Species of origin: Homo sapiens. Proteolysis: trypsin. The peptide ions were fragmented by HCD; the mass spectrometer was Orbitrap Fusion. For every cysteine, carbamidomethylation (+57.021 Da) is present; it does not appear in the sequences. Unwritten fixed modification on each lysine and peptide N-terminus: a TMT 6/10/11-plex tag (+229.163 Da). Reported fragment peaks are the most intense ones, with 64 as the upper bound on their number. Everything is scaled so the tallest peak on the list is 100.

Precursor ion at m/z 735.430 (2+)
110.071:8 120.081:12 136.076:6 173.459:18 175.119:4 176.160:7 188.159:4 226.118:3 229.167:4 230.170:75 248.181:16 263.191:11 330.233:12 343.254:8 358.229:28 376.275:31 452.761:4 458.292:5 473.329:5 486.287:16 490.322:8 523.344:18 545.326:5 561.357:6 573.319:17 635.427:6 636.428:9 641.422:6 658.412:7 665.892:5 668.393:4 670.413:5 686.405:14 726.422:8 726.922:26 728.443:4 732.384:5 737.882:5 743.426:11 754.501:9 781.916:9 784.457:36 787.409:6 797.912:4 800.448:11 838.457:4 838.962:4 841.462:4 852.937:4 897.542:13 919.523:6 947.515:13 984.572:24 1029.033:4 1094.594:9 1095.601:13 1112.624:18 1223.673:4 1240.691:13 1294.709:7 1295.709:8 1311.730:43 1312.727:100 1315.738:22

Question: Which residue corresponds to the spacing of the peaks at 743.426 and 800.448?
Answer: The gap comes to 57.022. The residue that fits is glycine (G), residue mass 57.021.

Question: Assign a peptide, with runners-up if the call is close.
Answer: QQSLGGFFK - firm, 99%

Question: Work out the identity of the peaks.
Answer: imm. F at 120.081 | cleaved tag at 230.170 | a1 at 330.233 | b1 at 358.229 | y1 at 376.275 | a2 at 458.292 | b2 at 486.287 | y2 at 523.344 | a3 at 545.326 | b3 at 573.319 | a4 at 658.412 | b4-H2O at 668.393 | y3 at 670.413 | b4 at 686.405 | precursor-H2O++ at 726.422 | precursor-NH3++ at 726.922 | b5 at 743.426 | y5 at 784.457 | b6 at 800.448 | y6 at 897.542 | a7 at 919.523 | b7 at 947.515 | y7 at 984.572 | y8-NH3 at 1095.601 | y8 at 1112.624

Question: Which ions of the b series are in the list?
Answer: b1, b2, b3, b4, b5, b6 and b7.

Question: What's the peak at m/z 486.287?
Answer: What appears at m/z 486.287 is b2, namely the first 2 residues (QQ), charge 1+.

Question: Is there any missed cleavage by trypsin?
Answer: Missed sites: 0.